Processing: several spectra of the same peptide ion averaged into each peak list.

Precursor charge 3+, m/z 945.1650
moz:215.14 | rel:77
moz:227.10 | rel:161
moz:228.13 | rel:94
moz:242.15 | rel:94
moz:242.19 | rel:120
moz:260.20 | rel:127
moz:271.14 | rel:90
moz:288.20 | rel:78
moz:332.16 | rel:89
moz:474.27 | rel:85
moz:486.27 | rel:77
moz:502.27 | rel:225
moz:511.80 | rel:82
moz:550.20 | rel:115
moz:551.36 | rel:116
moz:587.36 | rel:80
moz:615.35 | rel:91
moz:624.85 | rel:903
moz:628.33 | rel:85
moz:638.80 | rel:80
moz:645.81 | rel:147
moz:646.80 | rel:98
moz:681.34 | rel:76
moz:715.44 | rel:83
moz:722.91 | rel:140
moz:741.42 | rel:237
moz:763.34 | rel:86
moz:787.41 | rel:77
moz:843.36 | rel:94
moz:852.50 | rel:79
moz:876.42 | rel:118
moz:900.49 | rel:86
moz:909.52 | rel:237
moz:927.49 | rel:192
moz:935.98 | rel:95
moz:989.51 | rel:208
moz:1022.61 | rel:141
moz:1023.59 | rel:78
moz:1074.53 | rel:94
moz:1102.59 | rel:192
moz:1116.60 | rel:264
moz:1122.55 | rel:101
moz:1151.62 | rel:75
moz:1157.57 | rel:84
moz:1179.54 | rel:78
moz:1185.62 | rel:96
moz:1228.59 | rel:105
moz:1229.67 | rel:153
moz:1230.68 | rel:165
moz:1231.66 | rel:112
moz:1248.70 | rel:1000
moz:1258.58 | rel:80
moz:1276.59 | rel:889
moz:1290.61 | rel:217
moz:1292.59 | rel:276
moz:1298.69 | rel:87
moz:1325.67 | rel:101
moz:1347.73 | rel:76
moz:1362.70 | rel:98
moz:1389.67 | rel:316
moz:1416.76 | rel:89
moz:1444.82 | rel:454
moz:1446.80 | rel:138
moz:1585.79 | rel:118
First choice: LKAEEGIWM[+15.9949]TDVPVPELGHNDLLIK, probability 0.99
Explained intensity: 53% | Residues whose order the peaks leave open: L1-K2, A3-G6, T10-D11, P13-V14, P15-E16, N20-L23, I24-K25
Ion assignments:
- 260.20: y2+ +IK
- 715.44: y6+
- 852.50: y7+ +H
- 909.52: y8+ +G
- 1022.61: y9+ +L
- 511.80: y9++
- 1248.70: y11+ +PE
- 624.85: y11++
- 1444.82: y13+ +PV
- 722.91: y13++
- 242.19: b2+ +LK
- 628.33: b6+
- 741.42: b7+ +I
- 927.49: b8+ +W
- 1074.53: b9+ +M[+15.9949]
- 1290.61: b11+ +TD
- 645.81: b11++
- 1389.67: b12+ +V
- 1585.79: b14+ +PV
- 1230.68: y11-H2O+
- 1231.66: y11-NH3+
- 1157.57: b10-H2O+
- 1325.67: b12-CH4SO+
- 227.10: internal PE
- 550.20: internal WM[+15.9949]TD
- 1023.59: y9+ M+1

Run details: Organism of origin: Escherichia coli. How were the ions fragmented? By HCD.